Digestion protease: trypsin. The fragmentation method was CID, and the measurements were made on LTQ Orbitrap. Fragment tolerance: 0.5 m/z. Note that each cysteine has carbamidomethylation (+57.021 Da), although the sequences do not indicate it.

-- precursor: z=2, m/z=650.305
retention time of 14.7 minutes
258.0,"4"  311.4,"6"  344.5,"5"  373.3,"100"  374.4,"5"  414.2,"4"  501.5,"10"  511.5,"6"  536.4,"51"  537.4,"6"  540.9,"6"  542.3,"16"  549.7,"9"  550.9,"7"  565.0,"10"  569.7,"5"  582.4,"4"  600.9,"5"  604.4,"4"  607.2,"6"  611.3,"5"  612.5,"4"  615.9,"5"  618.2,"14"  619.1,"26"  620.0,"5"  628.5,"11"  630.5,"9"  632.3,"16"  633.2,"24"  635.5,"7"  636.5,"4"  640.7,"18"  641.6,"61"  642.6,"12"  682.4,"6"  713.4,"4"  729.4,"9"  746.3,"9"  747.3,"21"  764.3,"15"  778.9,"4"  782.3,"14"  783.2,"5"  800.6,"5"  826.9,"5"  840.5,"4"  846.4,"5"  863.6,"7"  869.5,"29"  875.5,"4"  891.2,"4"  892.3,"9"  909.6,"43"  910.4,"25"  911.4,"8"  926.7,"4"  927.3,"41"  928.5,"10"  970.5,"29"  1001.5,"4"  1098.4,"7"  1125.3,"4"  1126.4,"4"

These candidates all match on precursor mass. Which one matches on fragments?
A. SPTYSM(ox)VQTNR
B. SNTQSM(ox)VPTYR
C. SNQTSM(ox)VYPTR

C = SNQTSM(ox)VYPTR.

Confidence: 99%
Labelled peaks: 373.3 [y3], 374.4 [y3 iso1], 414.2 [b4-NH3], 536.4 [y4], 537.4 [y4 iso1], 549.7 [y9++], 635.5 [y5], 641.6 [parent-H2O++], 746.3 [b7-H2O], 747.3 [b7-NH3], 764.3 [b7], 782.3 [y6], 783.2 [y6 iso1], 869.5 [y7], 910.4 [b8-NH3], 911.4 [b8-NH3 iso1], 927.3 [b8], 928.5 [b8 iso1], 970.5 [y8], 1098.4 [y9]